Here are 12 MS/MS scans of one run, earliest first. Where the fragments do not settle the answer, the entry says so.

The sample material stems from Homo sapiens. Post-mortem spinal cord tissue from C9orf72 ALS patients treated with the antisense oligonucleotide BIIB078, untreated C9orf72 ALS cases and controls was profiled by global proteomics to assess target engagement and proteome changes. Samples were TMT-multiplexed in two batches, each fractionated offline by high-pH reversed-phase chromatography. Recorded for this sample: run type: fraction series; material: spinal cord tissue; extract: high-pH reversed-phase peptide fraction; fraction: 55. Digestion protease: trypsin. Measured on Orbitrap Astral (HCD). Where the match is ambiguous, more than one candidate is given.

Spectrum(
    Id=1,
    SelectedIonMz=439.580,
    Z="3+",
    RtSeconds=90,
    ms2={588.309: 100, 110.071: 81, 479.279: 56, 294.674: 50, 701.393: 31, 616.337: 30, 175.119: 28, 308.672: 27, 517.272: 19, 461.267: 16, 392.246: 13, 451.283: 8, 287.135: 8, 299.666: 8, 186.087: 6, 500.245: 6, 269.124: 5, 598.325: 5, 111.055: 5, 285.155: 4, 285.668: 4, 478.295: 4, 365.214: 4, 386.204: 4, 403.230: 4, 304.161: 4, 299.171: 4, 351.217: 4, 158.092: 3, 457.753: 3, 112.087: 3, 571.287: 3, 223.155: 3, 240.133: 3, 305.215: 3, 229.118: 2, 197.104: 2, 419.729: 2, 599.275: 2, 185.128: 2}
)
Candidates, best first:
1. (+304.21)-SSHIANVER (confidence 99%)
Modified residues: a TMTpro tag on the N-terminus
Interpreted peaks: 110.071 immonium H, 112.087 immonium R-NH3, 158.092 y1-NH3, 175.119 y1, 185.128 int. IA, 186.087 int. AN, 229.118 int. VE, 285.155 int. ANV, 287.135 y2-NH3, 299.171 int. IAN, 299.666 b3-H2O^2+, 304.161 y2, 305.215 tag ion, 308.672 b3^2+, 365.214 b4^2+, 386.204 y3-NH3, 392.246 b1, 403.230 y3, 419.729 y7^2+, 451.283 a2, 457.753 b6^2+, 461.267 b2-H2O, 479.279 b2, 500.245 y4-NH3, 517.272 y4, 571.287 y5-NH3, 588.309 y5, 598.325 b3-H2O, 616.337 b3, 701.393 y6

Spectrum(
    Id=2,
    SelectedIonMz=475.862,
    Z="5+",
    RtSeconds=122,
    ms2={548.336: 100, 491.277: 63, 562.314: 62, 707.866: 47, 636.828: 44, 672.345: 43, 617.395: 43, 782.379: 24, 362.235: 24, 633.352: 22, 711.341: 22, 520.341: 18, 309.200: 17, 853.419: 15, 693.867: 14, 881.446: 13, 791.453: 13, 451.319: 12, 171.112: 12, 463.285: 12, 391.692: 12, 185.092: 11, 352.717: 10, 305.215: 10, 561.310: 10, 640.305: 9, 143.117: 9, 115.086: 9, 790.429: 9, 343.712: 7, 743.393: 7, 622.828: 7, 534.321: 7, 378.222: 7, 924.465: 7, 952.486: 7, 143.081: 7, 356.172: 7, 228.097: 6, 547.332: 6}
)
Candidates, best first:
1. (+304.21)-GEAAAERPGEAAVASSPS(-18.01)K(+304.21) (confidence 90%)
Modified residues: a TMTpro tag on the N-terminus, dehydration on S18 and a TMTpro tag on K19
Interpreted peaks: 115.086 int. AA-CO, 143.081 int. AA, 143.117 int. AV-CO, 171.112 int. AV, 185.092 int. SP, 305.215 tag ion, 309.200 y3^2+, 343.712 y4-H2O^2+, 352.717 y4^2+, 362.235 b1, 451.319 y1, 463.285 a2, 491.277 b2, 520.341 y2, 534.321 a3, 562.314 b3, 617.395 y3, 633.352 b4, 636.828 b10^2+, 672.345 b11^2+, 707.866 b12^2+, 791.453 y5

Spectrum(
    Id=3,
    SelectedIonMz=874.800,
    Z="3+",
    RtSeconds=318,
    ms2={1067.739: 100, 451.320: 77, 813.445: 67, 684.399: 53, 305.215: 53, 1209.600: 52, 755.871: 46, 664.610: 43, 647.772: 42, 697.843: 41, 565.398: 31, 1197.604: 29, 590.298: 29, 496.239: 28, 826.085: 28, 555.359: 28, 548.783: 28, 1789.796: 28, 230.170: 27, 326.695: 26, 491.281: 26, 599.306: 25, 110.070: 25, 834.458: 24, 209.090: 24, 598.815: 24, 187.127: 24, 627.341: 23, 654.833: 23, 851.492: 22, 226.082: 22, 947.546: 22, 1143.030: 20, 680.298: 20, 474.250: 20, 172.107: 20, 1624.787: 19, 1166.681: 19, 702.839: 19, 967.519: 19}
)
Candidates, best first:
1. (+304.21)-HLEEPGETQNAFLN(+0.98)ERK(+304.21) at M+1 (confidence 90%)
Modified residues: a TMTpro tag on the N-terminus, deamidation on N14 and a TMTpro tag on K17
Interpreted peaks: 110.070 immonium H, 305.215 tag ion, 451.320 y1, 548.783 b7^2+, 555.359 b2, 590.298 b8-H2O^2+, 599.306 b8^2+, 654.833 b9-NH3^2+, 684.399 b3, 755.871 b11^2+, 813.445 b4, 834.458 y4-NH3, 851.492 y4, 947.546 y5-NH3, 967.519 b6, 1197.604 b8

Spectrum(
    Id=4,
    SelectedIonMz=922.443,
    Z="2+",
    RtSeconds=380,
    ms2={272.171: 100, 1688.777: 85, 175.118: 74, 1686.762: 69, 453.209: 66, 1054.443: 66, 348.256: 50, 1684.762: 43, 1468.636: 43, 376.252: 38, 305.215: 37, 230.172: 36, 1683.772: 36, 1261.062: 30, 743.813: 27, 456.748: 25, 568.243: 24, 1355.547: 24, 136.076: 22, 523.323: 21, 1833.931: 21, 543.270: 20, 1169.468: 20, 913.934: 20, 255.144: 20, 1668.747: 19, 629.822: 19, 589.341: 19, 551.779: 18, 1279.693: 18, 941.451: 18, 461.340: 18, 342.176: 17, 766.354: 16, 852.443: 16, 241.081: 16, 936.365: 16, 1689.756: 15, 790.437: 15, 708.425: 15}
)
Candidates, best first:
1. (+304.21)-ALWDTAGQEDYDR (confidence 99%)
Modified residues: a TMTpro tag on the N-terminus
Interpreted peaks: 136.076 immonium Y, 175.118 y1, 305.215 tag ion, 348.256 a1, 376.252 b1, 453.209 y3, 461.340 a2, 568.243 y4, 790.437 b4, 913.934 precursor-NH3^2+, 936.365 y8-NH3, 1054.443 y9, 1169.468 y10, 1355.547 y11, 1468.636 y12

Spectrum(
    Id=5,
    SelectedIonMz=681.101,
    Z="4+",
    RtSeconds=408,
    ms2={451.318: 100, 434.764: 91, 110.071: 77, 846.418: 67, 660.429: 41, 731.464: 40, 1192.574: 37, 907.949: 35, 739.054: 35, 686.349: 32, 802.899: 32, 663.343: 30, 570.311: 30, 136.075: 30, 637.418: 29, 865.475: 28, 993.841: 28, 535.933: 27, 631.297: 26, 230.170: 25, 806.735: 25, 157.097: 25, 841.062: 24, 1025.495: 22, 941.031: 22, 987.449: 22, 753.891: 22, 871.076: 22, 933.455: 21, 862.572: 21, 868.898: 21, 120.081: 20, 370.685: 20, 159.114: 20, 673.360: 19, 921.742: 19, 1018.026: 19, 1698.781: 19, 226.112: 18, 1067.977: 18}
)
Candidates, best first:
1. (+304.21)-LLEAHEEQNVDSYTESVK(+304.21) with a sodium ion in place of a proton (+21.982 Da); the site is not settled (confidence 40%)
Interpreted peaks: 110.071 immonium H, 136.075 immonium Y, 434.764 b5^2+, 451.318 y1, 637.418 y3, 660.429 b3, 731.464 b4, 802.899 b11^2+, 846.418 b12^2+, 987.449 y14-NH3^2+

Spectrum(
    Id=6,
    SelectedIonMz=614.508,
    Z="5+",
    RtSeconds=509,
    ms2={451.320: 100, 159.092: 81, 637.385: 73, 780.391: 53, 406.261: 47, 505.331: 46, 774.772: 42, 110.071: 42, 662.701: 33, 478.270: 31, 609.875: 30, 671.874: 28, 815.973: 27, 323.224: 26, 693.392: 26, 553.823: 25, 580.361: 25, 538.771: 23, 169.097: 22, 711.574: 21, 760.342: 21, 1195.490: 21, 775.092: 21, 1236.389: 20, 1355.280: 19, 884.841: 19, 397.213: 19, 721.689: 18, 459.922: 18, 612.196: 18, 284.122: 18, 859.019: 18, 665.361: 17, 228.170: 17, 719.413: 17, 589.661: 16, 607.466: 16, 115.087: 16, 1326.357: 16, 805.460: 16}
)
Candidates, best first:
1. (+304.21)-TVC(+57.02)DWETGHEPFN(+0.98)DPALRGEK(+304.21) at M+1 (confidence 80%)
Interpreted peaks: 110.071 immonium H, 159.092 immonium W, 169.097 int. PA, 284.122 int. DPA, 406.261 b1, 451.320 y1, 505.331 b2, 580.361 y2, 637.385 y3, 665.361 b3, 760.342 b10^2+, 780.391 b4

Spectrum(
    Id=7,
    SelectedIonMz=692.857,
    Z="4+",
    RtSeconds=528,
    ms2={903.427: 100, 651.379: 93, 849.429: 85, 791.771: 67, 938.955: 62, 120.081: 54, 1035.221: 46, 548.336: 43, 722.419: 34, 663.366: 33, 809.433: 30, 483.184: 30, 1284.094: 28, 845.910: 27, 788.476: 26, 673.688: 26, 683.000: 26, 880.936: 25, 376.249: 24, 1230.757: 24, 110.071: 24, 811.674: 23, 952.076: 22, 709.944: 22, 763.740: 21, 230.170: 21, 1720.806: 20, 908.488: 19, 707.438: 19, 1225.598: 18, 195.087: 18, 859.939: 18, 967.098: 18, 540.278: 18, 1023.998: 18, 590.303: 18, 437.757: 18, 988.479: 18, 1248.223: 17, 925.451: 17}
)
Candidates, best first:
1. (+304.21)-ATGEADVEFVTHEDAVAAMS(-18.01)K(+304.21) (confidence 40%)
Interpreted peaks: 110.071 immonium H, 120.081 immonium F, 376.249 b1, 437.757 y6-H2O^2+, 483.184 int. THED, 651.379 y3, 663.366 b4, 722.419 y4, 845.910 b13^2+, 849.429 b6, 903.427 b14^2+, 938.955 b15^2+, 988.479 b16^2+, 1023.998 b17^2+

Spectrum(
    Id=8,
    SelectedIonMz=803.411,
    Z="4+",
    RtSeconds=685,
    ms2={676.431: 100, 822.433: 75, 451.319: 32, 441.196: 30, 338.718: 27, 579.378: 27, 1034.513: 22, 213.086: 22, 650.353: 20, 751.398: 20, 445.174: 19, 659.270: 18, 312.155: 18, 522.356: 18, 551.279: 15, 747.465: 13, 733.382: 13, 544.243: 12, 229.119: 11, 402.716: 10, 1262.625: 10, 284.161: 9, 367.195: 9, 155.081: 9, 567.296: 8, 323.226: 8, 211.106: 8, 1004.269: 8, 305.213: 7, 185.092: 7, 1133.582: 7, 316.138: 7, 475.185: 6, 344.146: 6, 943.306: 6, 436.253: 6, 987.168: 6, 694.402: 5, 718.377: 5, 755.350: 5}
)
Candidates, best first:
1. (+304.21)-MDVTAPDVEVSQPSMEVDVEAPGAK(+304.21) at M+1 (confidence 99%)
Modified residues: a TMTpro tag on the N-terminus and a TMTpro tag on K25
Interpreted peaks: 155.081 int. PG, 185.092 int. PS, 211.106 int. VE-H2O, 213.086 int. PD, 229.119 int. VE, 305.213 tag ion, 312.155 int. PDV, 338.718 y4^2+, 344.146 int. DVE, 436.253 b1, 441.196 int. PDVE, 445.174 int. PSME, 451.319 y1, 475.185 int. MEVD, 522.356 y2, 544.243 int. PSMEV, 551.279 b2, 579.378 y3, 650.353 b3, 659.270 int. PSMEVD, 676.431 y4, 733.382 b4-H2O, 747.465 y5, 751.398 b4, 822.433 b5, 1034.513 b7, 1133.582 b8, 1262.625 b9

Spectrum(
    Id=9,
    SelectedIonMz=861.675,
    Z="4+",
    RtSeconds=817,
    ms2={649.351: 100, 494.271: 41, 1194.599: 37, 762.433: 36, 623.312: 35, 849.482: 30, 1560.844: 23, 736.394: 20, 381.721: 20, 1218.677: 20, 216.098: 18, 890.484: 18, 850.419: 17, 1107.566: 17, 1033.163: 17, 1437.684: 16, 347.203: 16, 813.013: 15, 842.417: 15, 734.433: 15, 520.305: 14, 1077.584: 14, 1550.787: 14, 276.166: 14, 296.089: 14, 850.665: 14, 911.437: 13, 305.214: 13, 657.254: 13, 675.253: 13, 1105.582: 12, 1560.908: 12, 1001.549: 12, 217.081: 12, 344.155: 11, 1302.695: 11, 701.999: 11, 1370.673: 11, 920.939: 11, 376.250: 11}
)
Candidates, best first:
1. (+304.21)-SQELQSQISQC(+57.02)NNALENSEELLEFATR at M+1 (confidence 99%)
Modified residues: a TMTpro tag on the N-terminus and carbamidomethylation on C11
Interpreted peaks: 216.098 int. QS, 217.081 int. SE, 276.166 y2, 305.214 tag ion, 344.155 int. QSQ, 347.203 y3, 494.271 y4, 520.305 b2, 623.312 y5, 649.351 b3, 734.433 a4, 736.394 y6, 762.433 b4, 849.482 y7, 890.484 b5, 1077.584 a7, 1105.582 b7, 1107.566 y9, 1194.599 y10, 1218.677 b8, 1437.684 y12, 1550.787 y13

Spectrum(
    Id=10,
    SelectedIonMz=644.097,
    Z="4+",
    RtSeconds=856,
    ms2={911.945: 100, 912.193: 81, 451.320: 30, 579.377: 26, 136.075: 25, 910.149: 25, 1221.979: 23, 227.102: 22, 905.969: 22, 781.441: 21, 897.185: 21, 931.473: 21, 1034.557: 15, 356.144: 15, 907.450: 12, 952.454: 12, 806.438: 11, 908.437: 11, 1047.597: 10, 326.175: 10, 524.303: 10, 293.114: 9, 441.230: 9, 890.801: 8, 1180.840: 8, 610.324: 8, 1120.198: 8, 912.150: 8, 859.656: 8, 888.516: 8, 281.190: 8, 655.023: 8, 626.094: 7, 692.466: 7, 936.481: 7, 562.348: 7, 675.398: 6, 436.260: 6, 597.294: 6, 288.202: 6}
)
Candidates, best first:
1. LGPGGLDPVEVYESLPEELQK(+304.21) (confidence 90%)
Modified residues: a TMTpro tag on K21
Interpreted peaks: 136.075 immonium Y, 356.144 int. PEE, 451.320 y1, 524.303 y6^2+, 562.348 y2-NH3, 579.377 y2, 610.324 b7, 692.466 y3, 806.438 b9, 1034.557 b11, 1047.597 y6

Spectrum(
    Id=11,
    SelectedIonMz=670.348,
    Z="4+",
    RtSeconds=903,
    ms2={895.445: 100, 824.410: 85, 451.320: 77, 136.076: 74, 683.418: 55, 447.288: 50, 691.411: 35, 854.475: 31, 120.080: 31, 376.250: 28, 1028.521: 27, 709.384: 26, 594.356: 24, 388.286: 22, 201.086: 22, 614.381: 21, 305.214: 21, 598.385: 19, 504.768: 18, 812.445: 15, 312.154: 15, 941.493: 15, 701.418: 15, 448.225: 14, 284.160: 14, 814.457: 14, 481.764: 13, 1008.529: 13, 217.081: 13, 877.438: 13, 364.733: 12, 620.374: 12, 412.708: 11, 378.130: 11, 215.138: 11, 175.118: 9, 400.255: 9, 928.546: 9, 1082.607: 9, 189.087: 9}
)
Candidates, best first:
1. (+304.21)-AAFDDAIAELDTLSEE(-18.01)SYK(+304.21) (confidence 60%)
2. (+304.21)-AAFDDAIAELDTLSE(-18.01)ESYK(+304.21) (confidence 15%)
3. (+304.21)-AAFDDAIAELDTLS(-18.01)EESYK(+304.21) (confidence 10%)
The peaks do not settle the modification site.
Interpreted peaks under the best match: 120.080 immonium F, 136.076 immonium Y, 189.087 int. DT-CO, 201.086 int. AE, 215.138 int. TL, 217.081 int. DT, 305.214 tag ion, 376.250 b1, 378.130 int. FDD, 447.288 b2, 451.320 y1, 594.356 b3, 614.381 y2, 701.418 y3, 709.384 b4, 812.445 y4, 824.410 b5, 877.438 b6-H2O, 895.445 b6, 941.493 y5, 1008.529 b7, 1028.521 y6

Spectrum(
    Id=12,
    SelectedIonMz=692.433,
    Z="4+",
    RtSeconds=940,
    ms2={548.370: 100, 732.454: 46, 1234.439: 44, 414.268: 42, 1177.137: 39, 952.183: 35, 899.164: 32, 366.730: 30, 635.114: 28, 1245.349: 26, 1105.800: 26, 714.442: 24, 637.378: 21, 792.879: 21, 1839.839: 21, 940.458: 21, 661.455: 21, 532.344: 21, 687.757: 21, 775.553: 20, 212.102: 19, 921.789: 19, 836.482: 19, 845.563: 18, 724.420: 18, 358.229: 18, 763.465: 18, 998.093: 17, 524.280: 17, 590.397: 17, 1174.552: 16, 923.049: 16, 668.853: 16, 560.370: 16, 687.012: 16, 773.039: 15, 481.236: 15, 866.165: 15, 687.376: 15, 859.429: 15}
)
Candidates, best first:
1. (+304.21)-LGGVTIAQGGVLPNIQAVLLPK(+304.21) (confidence 60%)
Interpreted peaks: 524.280 int. PNIQA, 532.344 b3, 548.370 y2, 661.455 y3, 714.442 b5-H2O, 732.454 b5